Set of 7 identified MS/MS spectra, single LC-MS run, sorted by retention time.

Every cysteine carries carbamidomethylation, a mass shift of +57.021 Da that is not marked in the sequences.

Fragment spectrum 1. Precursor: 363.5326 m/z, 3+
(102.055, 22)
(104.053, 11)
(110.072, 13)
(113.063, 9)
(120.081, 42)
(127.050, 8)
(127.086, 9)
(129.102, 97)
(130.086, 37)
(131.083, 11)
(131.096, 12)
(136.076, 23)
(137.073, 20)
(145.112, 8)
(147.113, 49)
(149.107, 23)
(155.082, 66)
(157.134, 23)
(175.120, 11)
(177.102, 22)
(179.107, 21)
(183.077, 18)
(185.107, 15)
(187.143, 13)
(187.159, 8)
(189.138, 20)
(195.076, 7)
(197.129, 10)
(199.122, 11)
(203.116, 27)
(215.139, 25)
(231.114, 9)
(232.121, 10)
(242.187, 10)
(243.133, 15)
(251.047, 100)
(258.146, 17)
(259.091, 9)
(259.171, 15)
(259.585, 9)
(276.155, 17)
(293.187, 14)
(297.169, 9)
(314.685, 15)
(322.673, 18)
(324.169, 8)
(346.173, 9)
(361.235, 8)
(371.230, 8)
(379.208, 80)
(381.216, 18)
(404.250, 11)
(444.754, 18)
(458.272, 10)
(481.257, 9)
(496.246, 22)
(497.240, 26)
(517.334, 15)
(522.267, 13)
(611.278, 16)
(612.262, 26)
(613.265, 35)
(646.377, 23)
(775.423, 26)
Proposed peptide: EAIEELKEK
How sure: near certain
Backbone bonds with an ion: 7 of 8; Species: Physcomitrium patens; Neutral mass: 1087.576 Da
Peak labels:
102.055 a1
129.102 y1-H2O
130.086 y1-NH3
147.113 y1
183.077 b2-H2O
258.146 y2-H2O
259.171 y4²⁺
276.155 y2
314.685 y5-H2O²⁺
371.230 internal ELK
379.208 y6-H2O²⁺
404.250 y3
444.754 y7²⁺
517.334 y4
646.377 y5
775.423 y6

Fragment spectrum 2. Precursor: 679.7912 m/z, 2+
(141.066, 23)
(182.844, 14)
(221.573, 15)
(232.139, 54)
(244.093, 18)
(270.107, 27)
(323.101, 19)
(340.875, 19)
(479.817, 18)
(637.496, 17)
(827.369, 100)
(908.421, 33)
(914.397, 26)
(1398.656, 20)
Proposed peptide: ENNSSPGYYDGR
How sure: very likely
Backbone bonds with an ion: 4 of 11; Species: Physcomitrium patens; Neutral mass: 1357.568 Da
Peak labels:
232.139 y2
244.093 b2
827.369 y7
914.397 y8

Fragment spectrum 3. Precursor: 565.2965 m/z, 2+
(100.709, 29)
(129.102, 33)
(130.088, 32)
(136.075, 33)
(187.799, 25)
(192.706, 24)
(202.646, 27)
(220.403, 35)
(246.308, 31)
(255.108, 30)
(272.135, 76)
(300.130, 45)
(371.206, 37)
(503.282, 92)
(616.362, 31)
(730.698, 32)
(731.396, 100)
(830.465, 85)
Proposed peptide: GGGGAVDIPASTK
How sure: very likely
Backbone bonds with an ion: 4 of 12; Species: Physcomitrium patens; Neutral mass: 1128.578 Da
Peak labels:
129.102 y1-H2O
130.088 y1-NH3
272.135 a5
300.130 b5
503.282 y5
616.362 y6
731.396 y7
830.465 y8

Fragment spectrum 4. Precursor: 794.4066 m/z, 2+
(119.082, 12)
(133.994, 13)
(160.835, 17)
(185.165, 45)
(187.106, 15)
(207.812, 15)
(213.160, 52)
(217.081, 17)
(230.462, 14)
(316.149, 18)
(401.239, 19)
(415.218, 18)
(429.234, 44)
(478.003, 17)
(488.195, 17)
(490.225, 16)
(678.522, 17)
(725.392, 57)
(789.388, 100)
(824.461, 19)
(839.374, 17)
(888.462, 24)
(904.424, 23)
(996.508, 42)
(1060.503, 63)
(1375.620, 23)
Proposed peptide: VLTDVGDVPIQEM[Oxidation]R
How sure: very likely
Backbone bonds with an ion: 5 of 13; Species: Physcomitrium patens; Neutral mass: 1586.799 Da
Peak labels:
185.165 a2
213.160 b2
217.081 internal TD
316.149 internal TDV
401.239 a4
429.234 b4
725.392 y6-CH4SO
789.388 y6
824.461 y7-CH4SO
888.462 y7
996.508 y9-CH4SO
1060.503 y9

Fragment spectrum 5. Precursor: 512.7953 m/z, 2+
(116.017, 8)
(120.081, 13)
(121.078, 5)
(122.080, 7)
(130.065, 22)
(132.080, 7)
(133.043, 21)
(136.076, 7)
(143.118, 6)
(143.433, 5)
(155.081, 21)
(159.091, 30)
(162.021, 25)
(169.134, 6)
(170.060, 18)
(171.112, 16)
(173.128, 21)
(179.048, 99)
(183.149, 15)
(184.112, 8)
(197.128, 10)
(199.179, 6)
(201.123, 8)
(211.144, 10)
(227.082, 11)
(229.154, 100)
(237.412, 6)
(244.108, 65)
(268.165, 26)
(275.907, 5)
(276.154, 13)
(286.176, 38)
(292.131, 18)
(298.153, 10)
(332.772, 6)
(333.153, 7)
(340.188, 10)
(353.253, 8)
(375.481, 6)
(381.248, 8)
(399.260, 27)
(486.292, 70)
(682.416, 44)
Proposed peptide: WGVPVPLEK
How sure: near certain
Backbone bonds with an ion: 4 of 8; Neutral mass: 1023.576 Da
Peak labels:
159.091 immonium W
244.108 b2
276.154 y2
340.188 internal PLE
486.292 y4
682.416 y6

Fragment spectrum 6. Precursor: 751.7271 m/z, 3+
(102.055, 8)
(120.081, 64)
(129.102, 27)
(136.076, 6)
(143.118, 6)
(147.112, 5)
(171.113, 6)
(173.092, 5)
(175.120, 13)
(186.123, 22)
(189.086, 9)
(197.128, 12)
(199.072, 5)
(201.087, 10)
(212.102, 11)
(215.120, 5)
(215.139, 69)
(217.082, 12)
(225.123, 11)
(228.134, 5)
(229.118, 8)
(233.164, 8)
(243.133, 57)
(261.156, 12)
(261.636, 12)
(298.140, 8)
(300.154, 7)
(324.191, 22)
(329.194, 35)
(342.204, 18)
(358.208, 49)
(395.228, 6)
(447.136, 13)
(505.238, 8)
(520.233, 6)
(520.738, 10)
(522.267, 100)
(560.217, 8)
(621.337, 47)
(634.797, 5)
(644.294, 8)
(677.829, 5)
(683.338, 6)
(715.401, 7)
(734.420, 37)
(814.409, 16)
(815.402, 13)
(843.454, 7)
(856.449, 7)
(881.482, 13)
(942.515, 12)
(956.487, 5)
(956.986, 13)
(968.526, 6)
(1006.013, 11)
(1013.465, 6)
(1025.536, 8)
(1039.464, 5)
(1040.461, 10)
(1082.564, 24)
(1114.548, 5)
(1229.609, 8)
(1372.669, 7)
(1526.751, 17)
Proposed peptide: ELVAEGKPEAFGGSFLVPSYR
How sure: near certain
Backbone bonds with an ion: 13 of 20; Neutral mass: 2252.159 Da
Peak labels:
102.055 a1
120.081 immonium F
136.076 immonium Y
143.118 internal VA-CO
171.113 internal VA
173.092 internal AE-CO
175.120 y1
186.123 internal GK
197.128 internal VP
201.087 internal AE
215.139 a2
225.123 b2-H2O
243.133 b2
261.636 y4²⁺
298.140 internal PEA
300.154 internal VAE
324.191 b3-H2O
342.204 b3
395.228 b4-H2O
505.238 y4-NH3
522.267 y4
621.337 y5
677.829 b14-H2O²⁺
734.420 y6
856.449 y16²⁺
881.482 y7
956.487 y18²⁺
968.526 y8
1006.013 y19²⁺
1025.536 y9
1082.564 y10
1229.609 y11
1372.669 b14
1526.751 y14

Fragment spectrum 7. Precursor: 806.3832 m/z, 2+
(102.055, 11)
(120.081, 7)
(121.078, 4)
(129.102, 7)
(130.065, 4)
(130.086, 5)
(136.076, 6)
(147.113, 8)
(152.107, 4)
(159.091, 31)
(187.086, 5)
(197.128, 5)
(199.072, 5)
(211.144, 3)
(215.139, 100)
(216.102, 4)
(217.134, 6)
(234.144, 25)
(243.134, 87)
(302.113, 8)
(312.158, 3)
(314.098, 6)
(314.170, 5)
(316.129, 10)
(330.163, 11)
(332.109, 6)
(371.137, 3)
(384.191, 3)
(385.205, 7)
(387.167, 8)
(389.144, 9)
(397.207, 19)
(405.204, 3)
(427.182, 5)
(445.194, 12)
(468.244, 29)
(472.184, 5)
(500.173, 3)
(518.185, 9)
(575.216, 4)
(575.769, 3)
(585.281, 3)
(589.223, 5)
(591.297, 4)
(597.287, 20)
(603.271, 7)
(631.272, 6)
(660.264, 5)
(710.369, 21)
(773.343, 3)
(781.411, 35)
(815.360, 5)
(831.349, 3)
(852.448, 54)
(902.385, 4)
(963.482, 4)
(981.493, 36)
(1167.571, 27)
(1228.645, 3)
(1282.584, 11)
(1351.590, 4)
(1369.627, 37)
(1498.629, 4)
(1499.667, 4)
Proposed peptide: LESDWEAALEAYSK
How sure: near certain
Backbone bonds with an ion: 12 of 13; Species: Physcomitrium patens; Neutral mass: 1610.752 Da
Peak labels:
102.055 immonium E
129.102 y1-H2O
130.086 y1-NH3
136.076 immonium Y
147.113 y1
159.091 immonium W
215.139 a2
234.144 y2
243.134 b2
302.113 internal DW
312.158 b3-H2O
314.098 internal ESD-H2O
314.170 internal ALE
316.129 internal WE
330.163 b3
332.109 internal ESD
371.137 internal SDW-H2O
385.205 internal EAAL
387.167 internal WEA
389.144 internal SDW
397.207 y3
427.182 b4-H2O
445.194 b4
468.244 y4
518.185 internal ESDW
575.769 y10-NH3²⁺
597.287 y5
631.272 b5
710.369 y6
781.411 y7
831.349 b7
852.448 y8
902.385 b8
963.482 y9-H2O
981.493 y9
1167.571 y10
1282.584 y11
1369.627 y12

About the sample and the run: The analysed material came from Physcomitrium patens. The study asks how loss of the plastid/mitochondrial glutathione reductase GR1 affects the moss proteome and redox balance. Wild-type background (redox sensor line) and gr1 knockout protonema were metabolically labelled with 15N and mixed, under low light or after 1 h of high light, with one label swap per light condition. The sample: material: protonema; treatment: high light; time: 1 h; mixed genotypes: wild type background (plastid roGFP2 sensor line) and gr1 knockout. The digestion used trypsin. Instrument and fragmentation method: Q Exactive, HCD.